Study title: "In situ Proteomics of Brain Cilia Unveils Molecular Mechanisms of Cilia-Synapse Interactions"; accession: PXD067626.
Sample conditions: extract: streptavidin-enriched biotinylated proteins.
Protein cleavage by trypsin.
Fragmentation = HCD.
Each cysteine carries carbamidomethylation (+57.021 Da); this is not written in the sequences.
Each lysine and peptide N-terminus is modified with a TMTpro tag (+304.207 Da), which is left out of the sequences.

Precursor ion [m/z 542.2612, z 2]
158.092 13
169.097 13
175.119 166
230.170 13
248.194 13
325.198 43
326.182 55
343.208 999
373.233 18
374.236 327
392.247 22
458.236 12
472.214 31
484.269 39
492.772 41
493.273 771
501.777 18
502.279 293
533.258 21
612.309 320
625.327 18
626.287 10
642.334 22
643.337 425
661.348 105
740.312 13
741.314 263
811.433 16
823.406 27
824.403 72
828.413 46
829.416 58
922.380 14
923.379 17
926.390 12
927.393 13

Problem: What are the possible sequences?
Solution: S[Phospho]PGDPAR (prob. 0.95)

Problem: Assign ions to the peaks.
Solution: 343.21 (y3) | 493.27 (parent-H3PO4++) | 643.34 (b4-H3PO4) | 612.31 (y6) | 741.31 (b4) | 175.12 (y1) | 326.18 (y3-NH3) | 325.20 (y3-H2O) | 472.21 (b1) | 533.26 (parent-H2O++) | 811.43 (b6-H3PO4) | 169.10 (internal PA) | 158.09 (y1-NH3) | 458.24 (y4) | 626.29 (b3)

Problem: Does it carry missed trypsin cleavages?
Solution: The peptide contains none.

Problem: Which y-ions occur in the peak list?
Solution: y1, y3, y4 and y6.